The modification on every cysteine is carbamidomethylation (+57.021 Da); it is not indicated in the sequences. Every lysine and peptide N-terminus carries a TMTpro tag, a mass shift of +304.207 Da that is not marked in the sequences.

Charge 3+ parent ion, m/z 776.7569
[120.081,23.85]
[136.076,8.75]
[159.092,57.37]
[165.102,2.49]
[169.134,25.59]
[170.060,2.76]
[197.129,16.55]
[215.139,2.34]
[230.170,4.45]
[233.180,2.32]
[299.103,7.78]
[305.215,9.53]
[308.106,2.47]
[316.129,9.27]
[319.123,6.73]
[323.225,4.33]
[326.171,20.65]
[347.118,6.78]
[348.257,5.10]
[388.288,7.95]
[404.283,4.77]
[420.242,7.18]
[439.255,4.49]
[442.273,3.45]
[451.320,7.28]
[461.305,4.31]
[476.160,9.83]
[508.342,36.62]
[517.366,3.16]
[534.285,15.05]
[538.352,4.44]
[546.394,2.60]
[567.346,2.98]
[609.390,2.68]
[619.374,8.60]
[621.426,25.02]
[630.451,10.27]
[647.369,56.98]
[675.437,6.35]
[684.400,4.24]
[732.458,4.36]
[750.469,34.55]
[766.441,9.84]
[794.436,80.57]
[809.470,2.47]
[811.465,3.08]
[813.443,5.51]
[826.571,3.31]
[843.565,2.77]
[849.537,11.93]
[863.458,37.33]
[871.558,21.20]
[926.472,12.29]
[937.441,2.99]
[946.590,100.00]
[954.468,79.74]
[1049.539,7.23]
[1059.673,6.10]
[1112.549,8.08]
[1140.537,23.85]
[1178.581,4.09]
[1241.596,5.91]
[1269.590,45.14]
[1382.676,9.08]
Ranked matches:
- DNLFCWEIPVEIKG [firm]
Modified residues: only the fixed ones
Precursor mass error: +0.3 ppm
Intensity explained: 83%
Backbone bonds with an ion: 12 of 13
Observed mass: 2327.249 Da
Annotation:
508.34: y2
621.43: y3
750.47: y4
849.54: y5
946.59: y6
1059.67: y7
420.24: b1
534.29: b2
647.37: b3
794.44: b4
954.47: b5
1140.54: b6
1269.59: b7
1382.68: b8
732.46: y4-H2O
937.44: b5-NH3
619.37: a3
766.44: a4
926.47: a5
1112.55: a6
1241.60: a7
169.13: int. PV-CO
197.13: int. PV
308.11: int. FC
316.13: int. WE
319.12: int. CW-CO
326.17: int. PVE
347.12: int. CW
439.26: int. EIPV
476.16: int. CWE
546.39: int. IK
675.44: int. EIK
871.56: int. PVEIK
120.08: F immonium
159.09: W immonium
305.22: cleaved tag

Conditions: Sampled organism(s): Rattus norvegicus. Recorded for this sample: material: hippocampus; time: aged (70 weeks old at start); tmt mix: ethanol gavage and water gavage rats; fraction: 7. Proteins were cut into peptides with trypsin. The experiment used Q Exactive HF as its mass spectrometer.